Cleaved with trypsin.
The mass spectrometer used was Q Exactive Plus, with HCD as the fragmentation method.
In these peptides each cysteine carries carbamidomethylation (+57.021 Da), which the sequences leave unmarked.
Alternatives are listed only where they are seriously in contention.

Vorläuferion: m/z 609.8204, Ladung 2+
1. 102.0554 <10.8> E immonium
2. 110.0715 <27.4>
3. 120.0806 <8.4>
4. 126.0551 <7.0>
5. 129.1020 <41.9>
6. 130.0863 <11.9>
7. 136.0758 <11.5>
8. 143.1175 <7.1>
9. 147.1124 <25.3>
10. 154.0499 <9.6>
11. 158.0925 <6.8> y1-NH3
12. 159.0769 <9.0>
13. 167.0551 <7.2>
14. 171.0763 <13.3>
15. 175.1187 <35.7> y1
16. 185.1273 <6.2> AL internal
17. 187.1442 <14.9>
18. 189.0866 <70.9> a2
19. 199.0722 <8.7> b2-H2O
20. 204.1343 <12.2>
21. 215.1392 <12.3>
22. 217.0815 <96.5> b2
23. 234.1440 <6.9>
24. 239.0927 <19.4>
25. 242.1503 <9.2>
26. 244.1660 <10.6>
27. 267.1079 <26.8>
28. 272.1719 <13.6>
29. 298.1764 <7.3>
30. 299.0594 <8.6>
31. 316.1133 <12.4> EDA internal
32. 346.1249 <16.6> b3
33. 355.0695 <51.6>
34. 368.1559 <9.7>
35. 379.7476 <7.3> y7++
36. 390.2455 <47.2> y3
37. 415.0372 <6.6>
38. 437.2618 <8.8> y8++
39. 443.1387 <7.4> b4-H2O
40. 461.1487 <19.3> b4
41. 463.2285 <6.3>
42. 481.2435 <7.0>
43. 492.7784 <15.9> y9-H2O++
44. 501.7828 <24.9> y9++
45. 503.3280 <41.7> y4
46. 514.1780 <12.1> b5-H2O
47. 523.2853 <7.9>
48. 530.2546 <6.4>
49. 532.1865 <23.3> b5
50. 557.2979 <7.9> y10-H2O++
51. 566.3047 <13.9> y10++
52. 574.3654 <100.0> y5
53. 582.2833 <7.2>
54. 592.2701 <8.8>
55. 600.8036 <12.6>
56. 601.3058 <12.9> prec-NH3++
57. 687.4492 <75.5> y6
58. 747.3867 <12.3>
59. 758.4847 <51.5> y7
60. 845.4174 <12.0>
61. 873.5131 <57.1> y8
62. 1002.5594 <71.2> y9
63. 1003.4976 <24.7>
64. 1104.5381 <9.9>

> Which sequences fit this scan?
1. SEEDALAISKR (almost certain, 99%)